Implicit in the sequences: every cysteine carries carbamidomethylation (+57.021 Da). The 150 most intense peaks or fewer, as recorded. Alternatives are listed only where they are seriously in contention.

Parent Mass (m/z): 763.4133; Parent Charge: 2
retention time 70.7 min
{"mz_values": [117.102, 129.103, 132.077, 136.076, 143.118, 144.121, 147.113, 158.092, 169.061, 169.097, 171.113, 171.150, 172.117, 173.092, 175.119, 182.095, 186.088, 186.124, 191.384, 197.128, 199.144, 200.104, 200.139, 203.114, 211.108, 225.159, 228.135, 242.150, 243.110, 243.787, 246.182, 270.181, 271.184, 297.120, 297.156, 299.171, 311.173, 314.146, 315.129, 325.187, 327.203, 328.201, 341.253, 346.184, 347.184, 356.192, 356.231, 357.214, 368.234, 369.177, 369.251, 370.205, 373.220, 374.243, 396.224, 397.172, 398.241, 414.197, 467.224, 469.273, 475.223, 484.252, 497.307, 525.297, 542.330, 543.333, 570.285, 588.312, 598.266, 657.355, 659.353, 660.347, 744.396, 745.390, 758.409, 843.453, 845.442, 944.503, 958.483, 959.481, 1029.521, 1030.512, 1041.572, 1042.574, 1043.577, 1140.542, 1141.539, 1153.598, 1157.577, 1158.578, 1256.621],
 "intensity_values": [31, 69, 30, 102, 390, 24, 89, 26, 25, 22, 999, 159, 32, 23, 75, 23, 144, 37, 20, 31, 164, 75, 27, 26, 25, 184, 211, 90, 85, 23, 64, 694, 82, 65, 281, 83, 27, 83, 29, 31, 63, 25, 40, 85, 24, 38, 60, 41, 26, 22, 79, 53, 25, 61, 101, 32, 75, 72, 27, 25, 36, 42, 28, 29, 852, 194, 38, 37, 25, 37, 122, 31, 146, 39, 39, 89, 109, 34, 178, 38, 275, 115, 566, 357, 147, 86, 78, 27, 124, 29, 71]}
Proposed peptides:
  AVVVQADVSDPAQVK: 99%
Modified residues: none
Precursor mass error: -1.8 ppm
Bond coverage: 12 of 14
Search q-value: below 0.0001
From protein: Ketoreductase domain-containing protein (LOC100809416, A0A0R4J5C5)
Species: Glycine max
Precursor neutral mass: 1524.812 Da
Matched peaks: 147.113 -> y1, 246.182 -> y2, 374.243 -> y3, 542.330 -> y5, 657.355 -> y6, 744.396 -> y7, 843.453 -> y8, 958.483 -> y9, 1029.521 -> y10, 1157.577 -> y11, 171.113 -> b2, 270.181 -> b3, 369.251 -> b4, 497.307 -> b5, 129.103 -> y1-H2O, 356.231 -> y3-H2O, 357.214 -> y3-NH3, 525.297 -> y5-NH3, 1140.542 -> y11-NH3, 570.285 -> y11-H2O²⁺, 143.118 -> a2, 341.253 -> a4, 169.097 -> PA internal, 171.150 -> VV-CO internal, 199.144 -> VV internal, 200.104 -> QA internal, 200.139 -> VQ-CO internal, 228.135 -> VQ internal, 297.156 -> PAQ internal, 299.171 -> VQA internal, 315.129 -> QAD internal, 327.203 -> VVQ internal, 396.224 -> PAQV internal, 398.241 -> VVQA internal, 414.197 -> VQAD internal, 144.121 -> a2 isotope, 172.117 -> b2 isotope, 271.184 -> b3 isotope, 543.333 -> y5 isotope, 959.481 -> y9 isotope, 1141.539 -> y11-NH3 isotope, 1158.578 -> y11 isotope
Likely interfering peptide: AVANQPVSVAIEGGGR, charge 2, m/z 762.91; its peaks: 175.119 -> y1, 242.150 -> b3, 346.184 -> y4, 356.192 -> b4, 475.223 -> y5, 484.252 -> b5, 588.312 -> y6, 1041.572 -> y11

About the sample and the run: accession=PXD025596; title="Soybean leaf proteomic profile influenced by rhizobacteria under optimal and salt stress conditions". Sample source (organism): Glycine max. Conditions of this sample: material: leaf; setting: growth chamber, vermiculite; time: 28 days after planting. enzyme=trypsin. The mass spectrometer was Q Exactive HF.